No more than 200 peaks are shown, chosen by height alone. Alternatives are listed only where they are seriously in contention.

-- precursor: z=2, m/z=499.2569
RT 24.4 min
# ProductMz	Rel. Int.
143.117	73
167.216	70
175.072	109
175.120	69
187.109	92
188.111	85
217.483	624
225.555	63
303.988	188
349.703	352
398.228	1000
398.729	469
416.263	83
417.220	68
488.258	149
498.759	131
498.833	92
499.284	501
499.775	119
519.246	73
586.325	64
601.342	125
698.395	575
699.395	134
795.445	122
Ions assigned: y1 +R (175.120) | y4 +NAG (417.220) | y5 +A (488.258) | y6 +I (601.342) | y7 +P (698.395) | y7++ (349.703) | y8 +P (795.445) | y8++ (398.228) | a2 (175.072) | y8++ iso1 (398.729) | y7 iso1 (699.395)
Top candidate: DSPPIANAGR [confident, 99%]
PTMs: none | Molecular formula: C41H68N14O15 | Calculated monoisotopic mass: 996.4989 Da | Mass error: +0.4 ppm | Intensity explained: 58% | Bonds covered: 6 of 9

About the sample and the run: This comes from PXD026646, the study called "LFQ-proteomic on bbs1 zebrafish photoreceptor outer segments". Biological source: Danio rerio. Proteolysis was carried out with trypsin. Fragmentation by HCD; spectra measured on Q Exactive HF.